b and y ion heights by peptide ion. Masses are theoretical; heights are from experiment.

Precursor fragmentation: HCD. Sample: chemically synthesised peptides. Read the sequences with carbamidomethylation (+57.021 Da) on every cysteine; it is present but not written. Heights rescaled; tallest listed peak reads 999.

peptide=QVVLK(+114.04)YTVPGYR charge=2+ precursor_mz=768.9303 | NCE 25
#1 175.1190 / 90 "y(1)"
#2 228.1343 / 200 "b(2)"
#3 327.2027 / 170 "b(3)"
#4 492.2565 / 999 "y(4)"
#5 549.2905 / 80 "y(8)++"
#6 591.3250 / 180 "y(5)"
#7 605.8326 / 170 "y(9)++"
#8 655.3668 / 160 "y(10)++"
#9 682.4246 / 90 "b(5)"
#10 692.3726 / 280 "y(6)"
#11 855.4359 / 749 "y(7)"
#12 1045.6040 / 190 "b(8)"
#13 1097.5739 / 390 "y(8)"
#14 1210.6578 / 260 "y(9)"
#15 1309.7263 / 250 "y(10)"

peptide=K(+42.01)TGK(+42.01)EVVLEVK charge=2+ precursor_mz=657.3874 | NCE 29
#1 147.1128 / 250 "y(1)"
#2 246.1812 / 410 "y(2)"
#3 272.1605 / 539 "b(2)"
#4 329.1819 / 100 "b(3)"
#5 364.2029 / 20 "b(6)++"
#6 375.2238 / 220 "y(3)"
#7 413.7371 / 50 "b(7)++"
#8 470.2791 / 60 "b(8)++"
#9 488.3079 / 360 "y(4)"
#10 493.3000 / 20 "y(8)++"
#11 499.2875 / 150 "b(4)"
#12 521.8108 / 10 "y(9)++"
#13 534.8004 / 20 "b(9)++"
#14 572.3346 / 40 "y(10)++"
#15 584.3346 / 10 "b(10)++"
#16 587.3763 / 270 "y(5)"
#17 628.3301 / 100 "b(5)"
#18 686.4447 / 210 "y(6)"
#19 727.3985 / 120 "b(6)"
#20 815.4873 / 390 "y(7)"
#21 826.4669 / 140 "b(7)"
#22 939.5510 / 70 "b(8)"
#23 985.5928 / 100 "y(8)"
#24 1042.6143 / 999 "y(9)"
#25 1068.5935 / 70 "b(9)"
#26 1143.6620 / 370 "y(10)"
#27 1167.6620 / 40 "b(10)"

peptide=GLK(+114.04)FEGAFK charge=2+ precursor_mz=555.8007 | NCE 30
#1 147.1128 / 170 "y(1)"
#2 171.1128 / 120 "b(2)"
#3 294.1812 / 180 "y(2)"
#4 365.2183 / 40 "y(3)"
#5 413.2507 / 460 "b(3)"
#6 422.2398 / 260 "y(4)"
#7 470.7480 / 609 "y(7)++"
#8 527.2900 / 310 "y(8)++"
#9 551.2824 / 260 "y(5)"
#10 560.3191 / 50 "b(4)"
#11 689.3617 / 40 "b(5)"
#12 698.3508 / 999 "y(6)"
#13 746.3832 / 10 "b(6)"
#14 817.4203 / 50 "b(7)"
#15 940.4887 / 460 "y(7)"
#16 964.4887 / 30 "b(8)"

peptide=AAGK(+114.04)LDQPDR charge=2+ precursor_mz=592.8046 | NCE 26
#1 143.0815 / 50 "b(2)"
#2 175.1190 / 140 "y(1)"
#3 387.1987 / 480 "y(3)"
#4 442.2408 / 350 "b(4)"
#5 493.2567 / 140 "y(7)++"
#6 515.2573 / 380 "y(4)"
#7 521.7675 / 999 "y(8)++"
#8 555.3250 / 250 "b(5)"
#9 557.2860 / 240 "y(9)++"
#10 630.2842 / 440 "y(5)"
#11 670.3519 / 220 "b(6)"
#12 743.3682 / 709 "y(6)"
#13 798.4105 / 310 "b(7)"
#14 1010.4902 / 110 "b(9)"
#15 1042.5276 / 140 "y(8)"

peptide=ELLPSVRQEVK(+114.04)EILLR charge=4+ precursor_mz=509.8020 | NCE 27
#1 175.1190 / 20 "y(1)"
#2 243.1339 / 60 "b(2)"
#3 288.2030 / 30 "y(2)"
#4 356.2180 / 10 "b(3)"
#5 401.2871 / 60 "y(3)"
#6 443.2794 / 10 "y(6)++"
#7 492.8137 / 10 "y(7)++"
#8 514.3712 / 40 "y(4)"
#9 528.6458 / 40 "y(12)+++"
#10 560.9967 / 999 "y(13)+++"
#11 598.6914 / 110 "y(14)+++"
#12 643.4138 / 60 "y(5)"
#13 697.3936 / 20 "b(11)++"
#14 748.9490 / 10 "y(11)++"
#15 792.4650 / 50 "y(12)++"
#16 840.9914 / 30 "y(13)++"
#17 885.5516 / 20 "y(6)"

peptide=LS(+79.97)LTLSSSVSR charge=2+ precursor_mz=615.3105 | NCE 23
#1 175.1190 / 80 "y(1)"
#2 262.1510 / 100 "y(2)"
#3 281.0897 / 170 "b(2)"
#4 361.2194 / 60 "y(3)"
#5 394.1738 / 40 "b(3)"
#6 418.7273 / 30 "y(8)++"
#7 448.2514 / 110 "y(4)"
#8 495.2214 / 70 "b(4)"
#9 535.2834 / 290 "y(5)"
#10 622.3155 / 999 "y(6)"
#11 735.3995 / 500 "y(7)"
#12 836.4472 / 460 "y(8)"
#13 949.5313 / 200 "y(9)"
#14 1116.5297 / 40 "y(10)"

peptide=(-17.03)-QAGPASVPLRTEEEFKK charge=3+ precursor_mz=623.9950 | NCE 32
#1 147.1128 / 130 "y(1)"
#2 183.0764 / 70 "b(2)"
#3 275.2078 / 80 "y(2)"
#4 337.1506 / 300 "b(4)"
#5 408.1878 / 190 "b(5)"
#6 422.2762 / 70 "y(3)"
#7 495.2198 / 70 "b(6)"
#8 533.7800 / 30 "y(8)++"
#9 551.3188 / 30 "y(4)"
#10 590.3220 / 10 "y(9)++"
#11 638.8484 / 999 "y(10)++"
#12 680.3614 / 40 "y(5)"
#13 688.3826 / 380 "y(11)++"
#14 731.8986 / 939 "y(12)++"
#15 767.4172 / 350 "y(13)++"
#16 815.9436 / 50 "y(14)++"
#17 844.4543 / 30 "y(15)++"
#18 910.4517 / 20 "y(7)"
#19 1276.6896 / 20 "y(10)"

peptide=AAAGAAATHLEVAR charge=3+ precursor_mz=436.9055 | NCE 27
#1 143.0815 / 629 "b(2)"
#2 175.1190 / 50 "y(1)"
#3 214.1186 / 80 "b(3)"
#4 246.1561 / 30 "y(2)"
#5 271.1401 / 160 "b(4)"
#6 342.1772 / 60 "b(5)"
#7 345.2245 / 50 "y(3)"
#8 362.7086 / 140 "y(6)++"
#9 413.2325 / 150 "y(7)++"
#10 448.7511 / 200 "y(8)++"
#11 474.2671 / 110 "y(4)"
#12 484.2696 / 410 "y(9)++"
#13 519.7881 / 270 "y(10)++"
#14 548.2989 / 899 "y(11)++"
#15 583.8174 / 999 "y(12)++"
#16 587.3511 / 170 "y(5)"
#17 619.3360 / 100 "y(13)++"
#18 724.4100 / 160 "y(6)"
#19 825.4577 / 140 "y(7)"
#20 896.4948 / 90 "y(8)"
#21 967.5320 / 30 "y(9)"

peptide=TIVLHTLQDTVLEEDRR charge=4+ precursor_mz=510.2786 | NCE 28
#1 166.1137 / 180 "y(2)++"
#2 175.1190 / 40 "y(1)"
#3 215.1390 / 280 "b(2)"
#4 223.6271 / 40 "y(3)++"
#5 288.1484 / 20 "y(4)++"
#6 331.2201 / 50 "y(2)"
#7 409.2118 / 20 "y(6)++"
#8 458.7460 / 10 "y(7)++"
#9 509.2698 / 150 "y(8)++"
#10 537.9410 / 919 "y(13)+++"
#11 566.7833 / 130 "y(9)++"
#12 575.6357 / 290 "y(14)+++"
#13 608.6585 / 999 "y(15)+++"
#14 630.8126 / 150 "y(10)++"
#15 646.3532 / 120 "y(16)+++"
#16 687.3546 / 230 "y(11)++"
#17 737.8784 / 739 "y(12)++"
#18 806.4079 / 380 "y(13)++"
#19 862.9500 / 50 "y(14)++"

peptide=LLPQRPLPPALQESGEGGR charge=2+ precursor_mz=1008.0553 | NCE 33
#1 175.1190 / 150 "y(1)"
#2 227.1754 / 70 "b(2)"
#3 289.1619 / 420 "y(3)"
#4 475.2259 / 60 "y(5)"
#5 562.2579 / 380 "y(6)"
#6 599.2966 / 180 "y(12)++"
#7 608.3879 / 360 "b(5)"
#8 782.4155 / 80 "y(15)++"
#9 818.5247 / 210 "b(7)"
#10 819.3591 / 40 "y(8)"
#11 894.9712 / 330 "y(17)++"
#12 932.4432 / 80 "y(9)"
#13 1083.6674 / 70 "b(10)"
#14 1100.5331 / 90 "y(11)"
#15 1196.7513 / 70 "b(11)"
#16 1197.5858 / 639 "y(12)"
#17 1310.6699 / 40 "y(13)"
#18 1324.8099 / 40 "b(12)"
#19 1407.7227 / 999 "y(14)"
#20 1453.8525 / 180 "b(13)"
#21 1726.9486 / 170 "b(16)"